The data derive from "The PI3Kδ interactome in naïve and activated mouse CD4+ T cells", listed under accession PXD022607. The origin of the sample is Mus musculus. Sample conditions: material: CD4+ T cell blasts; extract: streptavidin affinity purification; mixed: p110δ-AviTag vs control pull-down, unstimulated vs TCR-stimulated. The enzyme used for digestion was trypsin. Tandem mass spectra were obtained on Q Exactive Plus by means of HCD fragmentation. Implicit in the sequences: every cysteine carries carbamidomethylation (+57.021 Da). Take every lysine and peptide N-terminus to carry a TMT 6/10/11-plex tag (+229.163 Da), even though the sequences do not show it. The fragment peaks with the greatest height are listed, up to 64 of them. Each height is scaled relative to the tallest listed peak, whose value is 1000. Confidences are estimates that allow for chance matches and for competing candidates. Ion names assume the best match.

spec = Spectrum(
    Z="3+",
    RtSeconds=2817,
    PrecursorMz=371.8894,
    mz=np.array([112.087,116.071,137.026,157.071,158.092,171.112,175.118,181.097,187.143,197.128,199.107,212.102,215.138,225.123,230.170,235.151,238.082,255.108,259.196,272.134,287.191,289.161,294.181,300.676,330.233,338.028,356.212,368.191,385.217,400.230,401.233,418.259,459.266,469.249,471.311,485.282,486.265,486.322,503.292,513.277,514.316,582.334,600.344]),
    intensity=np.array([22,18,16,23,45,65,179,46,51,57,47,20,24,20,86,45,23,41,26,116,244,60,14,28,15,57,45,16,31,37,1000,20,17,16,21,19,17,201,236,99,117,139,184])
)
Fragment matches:
y1 +R 175.12
y2 +N 289.16
y4 +TL 503.29
y5 +P 600.34
y5 2+ 300.68
b1 +G 287.19
b2 +N 401.23
b3 +I 514.32
y1-NH3 158.09
y2-NH3 272.13
y3-NH3 385.22
y4-H2O 485.28
y4-NH3 486.27
y5-H2O 582.33
a1 259.20
a3 486.32
internal PT-CO 171.11
internal PT-H2O 181.10
internal TL-CO 187.14
internal TL-H2O 197.13
internal PT 199.11
internal TL 215.14
imm. R-NH3 112.09
whole tag 230.17
Top hit: GNIPTLNR - 0.99
Mods: only the fixed ones | Calculated monoisotopic mass: 1112.6505 Da | Mass error: -3.7 ppm | Bond coverage: 6 of 7 | Taxon: Mus musculus | Measured neutral mass: 1112.646 Da | Residues the ladder does not order: T5-L6